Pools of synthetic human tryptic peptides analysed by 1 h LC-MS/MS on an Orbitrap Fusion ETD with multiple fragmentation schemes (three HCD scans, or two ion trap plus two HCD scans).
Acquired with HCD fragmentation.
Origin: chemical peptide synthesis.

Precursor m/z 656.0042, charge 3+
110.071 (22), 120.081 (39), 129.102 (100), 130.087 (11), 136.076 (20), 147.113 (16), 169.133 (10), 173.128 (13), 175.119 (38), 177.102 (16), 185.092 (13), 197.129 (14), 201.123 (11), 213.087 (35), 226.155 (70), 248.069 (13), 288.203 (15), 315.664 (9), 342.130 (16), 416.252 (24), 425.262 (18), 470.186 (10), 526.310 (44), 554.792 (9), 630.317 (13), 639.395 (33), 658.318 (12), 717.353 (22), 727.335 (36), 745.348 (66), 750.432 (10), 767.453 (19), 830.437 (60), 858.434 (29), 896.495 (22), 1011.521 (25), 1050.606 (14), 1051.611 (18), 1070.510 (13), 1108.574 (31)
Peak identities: y1 (175.12), y2 (288.20), y3 (425.26), y4 (526.31), y5 (639.40), y6 (767.45), y7 (896.50), y8 (1011.52), y9 (1108.57), y9(2+) (554.79), b6 (658.32), b7 (745.35), b8 (858.43), b10 (1070.51), y6-NH3 (750.43), b7-H2O (727.34), a6 (630.32), a7 (717.35), a8 (830.44), int SL-CO (173.13), int PD-CO (185.09), int SL (201.12), int PD (213.09), int PDE (342.13), int PDEQ (470.19), imm H (110.07)
Possible sequences:
1. DADRSLSIPDEQLTHLR, probability 99%
Elemental formula: C82H136N26O30
Share of listed intensity explained: 63%
Precursor neutral mass: 1964.991 Da
Stretches of unproven order: D1-L6